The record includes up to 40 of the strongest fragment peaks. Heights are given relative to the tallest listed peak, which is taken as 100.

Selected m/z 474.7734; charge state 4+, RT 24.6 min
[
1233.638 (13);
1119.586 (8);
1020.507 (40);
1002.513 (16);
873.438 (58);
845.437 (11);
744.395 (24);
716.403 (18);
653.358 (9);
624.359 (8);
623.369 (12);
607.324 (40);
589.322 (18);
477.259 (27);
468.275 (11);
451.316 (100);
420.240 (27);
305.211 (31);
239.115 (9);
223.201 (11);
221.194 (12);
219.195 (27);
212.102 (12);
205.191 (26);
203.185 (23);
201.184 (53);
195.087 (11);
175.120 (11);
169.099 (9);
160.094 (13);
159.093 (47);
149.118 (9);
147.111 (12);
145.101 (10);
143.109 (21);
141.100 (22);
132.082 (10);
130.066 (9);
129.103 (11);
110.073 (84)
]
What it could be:
* [iTRAQ8plex]-SNTHEFVNLVK[iTRAQ8plex] | 99%
Monoisotopic mass: 1895.0726 Da; Share of listed intensity explained: 51%; Bond coverage: 7 of 10; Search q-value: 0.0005; Source protein: VPS26, retromer complex component A (VPS26A, A0ABI7Y685); Species: Felis catus
Labelled peaks:
[
1233.638 (13) (b8);
1119.586 (8) (b7);
1020.507 (40) (b6);
1002.513 (16) (b6-H2O);
873.438 (58) (b5);
845.437 (11) (a5);
744.395 (24) (b4);
716.403 (18) (a4);
653.358 (9) (?);
624.359 (8) (?);
623.369 (12) (?);
607.324 (40) (b3);
589.322 (18) (b3-H2O);
477.259 (27) (?);
468.275 (11) (?);
451.316 (100) (y1);
420.240 (27) (?);
305.211 (31) (whole tag);
239.115 (9) (int(TH));
223.201 (11) (?);
221.194 (12) (?);
219.195 (27) (?);
212.102 (12) (?);
205.191 (26) (?);
203.185 (23) (?);
201.184 (53) (?);
195.087 (11) (?);
175.120 (11) (?);
169.099 (9) (?);
160.094 (13) (?);
159.093 (47) (?);
149.118 (9) (?);
147.111 (12) (?);
145.101 (10) (?);
143.109 (21) (?);
141.100 (22) (?);
132.082 (10) (?);
130.066 (9) (?);
129.103 (11) (?);
110.073 (84) (Imm-H)
]

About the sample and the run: Sample species: Felis catus. Sample details: time: 7 days post-infection. The digest was prepared with trypsin. The spectra were recorded on TripleTOF 5600.